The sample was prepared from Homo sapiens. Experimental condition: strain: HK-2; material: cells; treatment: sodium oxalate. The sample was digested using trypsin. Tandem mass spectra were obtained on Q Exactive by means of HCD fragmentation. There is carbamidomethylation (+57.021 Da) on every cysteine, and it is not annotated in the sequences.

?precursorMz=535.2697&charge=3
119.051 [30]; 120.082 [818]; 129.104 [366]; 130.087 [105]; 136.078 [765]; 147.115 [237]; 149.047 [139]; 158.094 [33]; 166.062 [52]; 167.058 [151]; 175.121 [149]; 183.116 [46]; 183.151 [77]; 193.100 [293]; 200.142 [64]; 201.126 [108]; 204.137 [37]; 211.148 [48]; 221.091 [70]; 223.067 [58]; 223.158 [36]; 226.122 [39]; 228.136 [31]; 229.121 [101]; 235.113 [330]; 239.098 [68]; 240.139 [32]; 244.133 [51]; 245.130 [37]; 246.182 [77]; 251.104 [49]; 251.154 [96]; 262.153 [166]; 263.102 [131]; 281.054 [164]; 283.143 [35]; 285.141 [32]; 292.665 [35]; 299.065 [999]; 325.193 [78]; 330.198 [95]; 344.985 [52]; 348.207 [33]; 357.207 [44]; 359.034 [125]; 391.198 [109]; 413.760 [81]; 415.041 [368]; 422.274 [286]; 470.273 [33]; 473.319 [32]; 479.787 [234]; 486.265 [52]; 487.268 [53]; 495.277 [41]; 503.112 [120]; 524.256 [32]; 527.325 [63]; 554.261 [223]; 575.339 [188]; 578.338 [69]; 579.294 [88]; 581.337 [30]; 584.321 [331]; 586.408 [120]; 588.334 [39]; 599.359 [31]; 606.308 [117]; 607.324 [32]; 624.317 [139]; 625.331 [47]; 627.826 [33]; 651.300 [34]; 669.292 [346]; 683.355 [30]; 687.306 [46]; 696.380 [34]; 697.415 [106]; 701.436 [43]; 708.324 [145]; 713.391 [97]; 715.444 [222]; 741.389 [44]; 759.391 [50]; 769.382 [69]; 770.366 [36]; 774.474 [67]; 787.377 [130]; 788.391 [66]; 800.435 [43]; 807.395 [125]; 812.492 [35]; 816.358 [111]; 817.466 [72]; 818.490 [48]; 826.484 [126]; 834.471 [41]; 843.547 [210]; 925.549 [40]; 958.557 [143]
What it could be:
1. GYECLFHIPGSPAR | probable, 90%
Modified residues: only the fixed ones; Formula: C72H106N20O20S; Calculated monoisotopic mass: 1602.7613 Da; Error: +16.2 ppm; Intensity explained: 24%; Bond coverage: 7 of 13; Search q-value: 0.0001; Species: Homo sapiens; Neutral mass: 1602.787 Da; Residues whose order the peaks leave open: G1-Y2, C4-F6, G10-A13
Fragment annotation:
- F immonium, 120.082
- Y immonium, 136.078
- y6, 584.321
- a2, 193.100
- y1, 175.121
- y7, 697.415
- b2, 221.091
- y5, 487.268
- y5^2, 244.133
- y8, 834.471
- int(FHIP), 495.277
- y6^2, 292.665
- int(HIP), 348.207
- y1-NH3, 158.094
- y11^2, 627.826
- y12-H2O^2, 683.355